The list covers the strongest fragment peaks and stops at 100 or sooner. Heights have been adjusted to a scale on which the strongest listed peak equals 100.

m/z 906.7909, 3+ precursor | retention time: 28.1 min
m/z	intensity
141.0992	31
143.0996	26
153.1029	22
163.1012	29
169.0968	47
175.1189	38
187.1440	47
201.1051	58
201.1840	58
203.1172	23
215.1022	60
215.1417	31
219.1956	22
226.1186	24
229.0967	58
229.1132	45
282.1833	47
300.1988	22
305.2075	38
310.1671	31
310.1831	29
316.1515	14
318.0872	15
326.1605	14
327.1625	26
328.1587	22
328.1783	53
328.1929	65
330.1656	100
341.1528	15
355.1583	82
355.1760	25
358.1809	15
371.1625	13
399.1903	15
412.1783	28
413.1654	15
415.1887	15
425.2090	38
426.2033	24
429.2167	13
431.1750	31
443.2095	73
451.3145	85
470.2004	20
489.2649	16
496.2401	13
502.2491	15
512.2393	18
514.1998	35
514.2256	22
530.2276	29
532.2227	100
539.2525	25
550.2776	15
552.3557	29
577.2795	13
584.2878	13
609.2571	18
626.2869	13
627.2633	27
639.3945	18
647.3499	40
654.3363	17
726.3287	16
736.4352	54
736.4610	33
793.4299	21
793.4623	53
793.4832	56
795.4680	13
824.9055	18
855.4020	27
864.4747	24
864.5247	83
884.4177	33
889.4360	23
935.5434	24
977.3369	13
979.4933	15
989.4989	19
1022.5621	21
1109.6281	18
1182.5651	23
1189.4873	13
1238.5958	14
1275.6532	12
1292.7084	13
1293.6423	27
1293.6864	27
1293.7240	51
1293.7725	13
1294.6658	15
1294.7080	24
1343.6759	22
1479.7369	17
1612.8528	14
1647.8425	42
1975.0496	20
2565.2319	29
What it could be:
  (ac)-ATLDSDVPMVPAGEPSSSAAGPSTK(itraq8)	99%
Modifications: acetylation on the N-terminus and an iTRAQ 8-plex tag on K25; Formula: C108[13C]7H188N29[15N]O43S; Monoisotopic mass: 2717.3372 Da; Share of listed intensity explained: 35%; Order not shown by the fragments: A1-T2, S5-V7, P8-V10, P11-A12, G13-E14, P15-S16
Ions assigned:
- y1, 451.3145
- y2, 552.3557
- y3, 639.3945
- y4, 736.4610
- y5, 793.4623
- y6, 864.5247
- y7, 935.5434
- y8, 1022.5621
- y9, 1109.6281
- y11, 1293.6864
- y11^2+, 647.3499
- y13, 1479.7369
- y15, 1647.8425
- y18, 1975.0496
- b2, 215.1022
- b3, 328.1929
- b4, 443.2095
- y18-NH3^2+, 979.4933
- b4-H2O, 425.2090
- b5-H2O, 512.2393
- b6-H2O, 627.2633
- b7-H2O, 726.3287
- int(PAG), 226.1186
- int(LDS), 316.1515
- int(TLD), 330.1656
- int(PAGE), 355.1583
- int(LDSD), 431.1750

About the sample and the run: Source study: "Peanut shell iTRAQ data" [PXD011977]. Organism(s): Arachis hypogaea. Sample details: run type: fraction series; material: shell; extract: high-pH reversed-phase peptide fraction; itraq channels: mixed treatment conditions. Digestion enzyme: trypsin. The instrument was TripleTOF 5600.